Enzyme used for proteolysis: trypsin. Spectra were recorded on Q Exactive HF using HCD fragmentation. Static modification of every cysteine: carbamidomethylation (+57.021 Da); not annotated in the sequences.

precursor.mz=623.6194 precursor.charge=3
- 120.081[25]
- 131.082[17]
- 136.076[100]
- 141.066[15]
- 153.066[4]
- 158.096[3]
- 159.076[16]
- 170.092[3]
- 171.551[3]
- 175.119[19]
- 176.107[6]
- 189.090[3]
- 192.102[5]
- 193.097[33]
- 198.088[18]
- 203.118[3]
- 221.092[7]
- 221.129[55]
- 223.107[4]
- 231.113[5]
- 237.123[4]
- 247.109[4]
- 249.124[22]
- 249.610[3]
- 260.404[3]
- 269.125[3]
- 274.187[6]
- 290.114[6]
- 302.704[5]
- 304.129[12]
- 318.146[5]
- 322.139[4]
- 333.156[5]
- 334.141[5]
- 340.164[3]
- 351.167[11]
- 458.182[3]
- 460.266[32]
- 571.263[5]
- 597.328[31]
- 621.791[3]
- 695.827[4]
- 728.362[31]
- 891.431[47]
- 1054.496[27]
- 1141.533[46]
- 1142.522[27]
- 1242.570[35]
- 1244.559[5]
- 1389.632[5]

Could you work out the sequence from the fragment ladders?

With a charge of 3+, the precursor at m/z 623.6194 amounts to 1867.836 Da as a neutral molecule.

The y series is read from the C-terminus and starts from water plus a proton (19.018):
y1 175.119: +156.101 = R
y2 274.187: +99.068 = V
y3 460.266: +186.079 = W
y4 597.328: +137.062 = H
y5 728.362: +131.034 = M
y6 891.431: +163.069 = Y
y7 1054.496: +163.065 = Y
y8 1141.533: +87.037 = S
y9 1242.570: +101.037 = T
y10 1389.632: +147.062 = F
Intact peptide (MH+) less the final y ion: 479.21 = a gap of unknown composition

What the steps support is {479.21}FTSYYMHWVR; they leave the rest open.

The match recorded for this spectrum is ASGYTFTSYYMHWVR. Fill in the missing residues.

479.21 Da is ASGYT, whose residues add up to 479.202.
Whole peptide: calculated 1867.835 Da, measured 1867.836.

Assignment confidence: 0.99
Peaks accounted for:
m/z 175.119: y1
m/z 274.187: y2
m/z 460.266: y3
m/z 597.328: y4
m/z 728.362: y5
m/z 891.431: y6
m/z 1054.496: y7
m/z 1141.533: y8
m/z 571.263: y8^2+
m/z 1242.570: y9
m/z 621.791: y9^2+
m/z 1389.632: y10
m/z 159.076: b2
m/z 141.066: b2-18
m/z 198.088: b3-18
m/z 131.082: a2
m/z 193.097: internal-GY-28
m/z 221.092: internal-GY
m/z 221.129: internal-TF-28
m/z 231.113: internal-TF-18
m/z 249.124: internal-TF
m/z 304.129: internal-GYT-18
m/z 322.139: internal-GYT
m/z 120.081: F immonium
m/z 136.076: Y immonium